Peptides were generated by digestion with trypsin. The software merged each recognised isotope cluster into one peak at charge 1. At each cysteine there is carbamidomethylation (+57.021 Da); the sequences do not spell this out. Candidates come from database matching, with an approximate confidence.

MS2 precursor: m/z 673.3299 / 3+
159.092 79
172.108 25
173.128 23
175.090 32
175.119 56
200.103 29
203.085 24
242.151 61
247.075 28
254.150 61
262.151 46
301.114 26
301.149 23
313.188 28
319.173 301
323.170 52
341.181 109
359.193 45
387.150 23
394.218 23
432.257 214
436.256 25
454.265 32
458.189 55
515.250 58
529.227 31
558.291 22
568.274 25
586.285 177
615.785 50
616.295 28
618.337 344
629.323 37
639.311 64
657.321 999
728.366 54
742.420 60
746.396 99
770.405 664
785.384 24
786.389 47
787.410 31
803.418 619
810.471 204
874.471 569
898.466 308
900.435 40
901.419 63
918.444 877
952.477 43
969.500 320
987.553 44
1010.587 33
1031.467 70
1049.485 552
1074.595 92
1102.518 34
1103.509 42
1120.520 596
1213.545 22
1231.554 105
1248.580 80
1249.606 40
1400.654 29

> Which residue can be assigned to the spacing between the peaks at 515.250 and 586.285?
For a gap of 71.035, the match is alanine (A), with residue mass 71.037.

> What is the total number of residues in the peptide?
19 amino acid residues.

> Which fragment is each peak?
175.119 → y1
262.151 → y2
319.173 → y3
432.257 → y4
618.337 → y5
746.396 → y6
803.418 → y7
918.444 → y8
1049.485 → y9
1120.520 → y10
1248.580 → y11
515.250 → b5
586.285 → b6
657.321 → b7
770.405 → b8
898.466 → b9
969.500 → b10
1400.654 → b14
786.389 → y7-NH3
900.435 → y8-H2O
901.419 → y8-NH3
1031.467 → y9-H2O
1102.518 → y10-H2O
1231.554 → y11-NH3
615.785 → y11-H2O(2+)
568.274 → b6-H2O
639.311 → b7-H2O
952.477 → b10-NH3
558.291 → a6
629.323 → a7
172.108 → internal QA-CO
175.090 → internal AM-CO
200.103 → internal QA
203.085 → internal AM
242.151 → internal IQ
247.075 → internal MN[+0.9840]
301.114 → internal N[+0.9840]GQ
313.188 → internal AIQ
387.150 → internal ADAE
159.092 → imm W

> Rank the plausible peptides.
KADAEAAIQAMN[+0.9840]GQWLGSR 99%